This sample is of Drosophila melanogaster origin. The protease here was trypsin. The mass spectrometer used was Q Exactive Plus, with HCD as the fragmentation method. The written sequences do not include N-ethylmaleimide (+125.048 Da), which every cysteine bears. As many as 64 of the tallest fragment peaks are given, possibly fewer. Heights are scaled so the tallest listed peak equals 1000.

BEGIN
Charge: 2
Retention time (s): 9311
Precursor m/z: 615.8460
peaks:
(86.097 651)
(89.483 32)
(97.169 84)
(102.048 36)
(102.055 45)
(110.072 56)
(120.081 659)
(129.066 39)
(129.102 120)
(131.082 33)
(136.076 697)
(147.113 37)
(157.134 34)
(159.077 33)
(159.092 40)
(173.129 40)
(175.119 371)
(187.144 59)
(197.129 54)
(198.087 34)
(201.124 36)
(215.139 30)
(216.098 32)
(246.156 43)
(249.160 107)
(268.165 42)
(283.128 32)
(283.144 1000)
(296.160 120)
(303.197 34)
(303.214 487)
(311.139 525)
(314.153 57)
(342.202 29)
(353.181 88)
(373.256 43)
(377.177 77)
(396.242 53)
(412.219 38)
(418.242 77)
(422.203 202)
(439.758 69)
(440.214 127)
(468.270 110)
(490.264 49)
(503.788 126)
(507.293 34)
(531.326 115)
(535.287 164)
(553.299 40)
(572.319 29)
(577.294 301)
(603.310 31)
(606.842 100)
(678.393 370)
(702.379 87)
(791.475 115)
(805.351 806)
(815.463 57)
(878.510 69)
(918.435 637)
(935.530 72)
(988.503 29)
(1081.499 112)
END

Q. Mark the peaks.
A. F immonium = 120.081, L/I immonium = 86.097, y2 = 303.214, y1 = 175.119, y5 = 678.393, b5-H2O = 422.203, b6-H2O = 535.287, b5 = 440.214, y9++ = 503.788, b3 = 296.160, y6 = 791.475, y4 = 531.326, y8++ = 468.270, prec-H2O++ = 606.842, b4 = 353.181, y3 = 418.242, y8 = 935.530, y7++ = 439.758, y7 = 878.510, a2 = 197.129, y6++ = 396.242, a3 = 268.165, int. SI-CO = 173.129, b6 = 553.299, int. AG = 129.066, a5 = 412.219, int. SI = 201.124, int. AGS-H2O = 198.087, int. AGS = 216.098

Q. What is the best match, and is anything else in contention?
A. [Gln->pyro-Glu]-QLAGSIFLDKR (very strong)
Probable second peptide in the scan: FYICSLSDR, 2+, precursor 614.79. Ions: b2 = 311.139, y3 = 377.177, y4 = 490.264, y5 = 577.294, y6 = 805.351, y7 = 918.435, y8 = 1081.499